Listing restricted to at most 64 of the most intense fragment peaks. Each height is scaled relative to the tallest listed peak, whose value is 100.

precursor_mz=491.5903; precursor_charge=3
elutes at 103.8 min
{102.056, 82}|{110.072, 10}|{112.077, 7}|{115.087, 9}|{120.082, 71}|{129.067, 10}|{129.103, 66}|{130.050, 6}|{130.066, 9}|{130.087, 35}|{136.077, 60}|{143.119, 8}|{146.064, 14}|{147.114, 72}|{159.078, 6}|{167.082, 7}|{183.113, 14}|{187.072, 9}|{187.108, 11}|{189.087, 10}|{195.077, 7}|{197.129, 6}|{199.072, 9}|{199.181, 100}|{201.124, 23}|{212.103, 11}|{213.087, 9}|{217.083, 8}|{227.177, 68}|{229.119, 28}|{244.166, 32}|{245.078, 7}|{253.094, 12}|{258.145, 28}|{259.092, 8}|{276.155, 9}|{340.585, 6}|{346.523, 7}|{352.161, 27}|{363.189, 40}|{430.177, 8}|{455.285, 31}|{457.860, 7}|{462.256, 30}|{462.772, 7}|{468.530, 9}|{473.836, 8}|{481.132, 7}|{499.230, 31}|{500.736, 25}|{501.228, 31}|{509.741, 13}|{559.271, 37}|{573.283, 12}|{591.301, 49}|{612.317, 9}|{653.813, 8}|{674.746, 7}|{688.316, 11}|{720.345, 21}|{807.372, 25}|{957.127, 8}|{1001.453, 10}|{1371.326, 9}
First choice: ILLDPNSEEVSEK
Conf.: 0.99
Alternatives: none in contention
Chemical formula: C63H105N15O25; Calculated mass: 1471.7406 Da; Precursor mass error: +5.7 ppm; Species: Homo sapiens; Precursor neutral mass: 1471.749 Da; Residues whose order the peaks leave open: L3-D4, P5-N6
Labelled peaks: 199.181: a2; 102.056: Imm-E; 147.114: y1; 227.177: b2; 129.103: y1-18; 591.301: y5; 363.189: y3; 130.087: y1-17; 501.228: y9-17^2; 455.285: b4; 462.256: y4; 258.145: y2-18; 229.119: int(LD); 352.161: y6-17^2; 807.372: y7; 500.736: y9-18^2; 201.124: int(LD-28); 720.345: y6; 509.741: y9^2; 573.283: y5-18; 187.108: int(VS); 212.103: int(PN); 1001.453: y9-17; 189.087: int(SE-28); 213.087: int(DP); 130.066: y2-17^2; 276.155: y2; 199.072: int(SE-18); 259.092: int(EE); 217.083: int(SE)

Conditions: Sample species: Homo sapiens. The sample: material: colorectal tissue, microdissected cells (FFPE); clinical group: adenoma. Proteolysis: trypsin. The fragmentation method was HCD.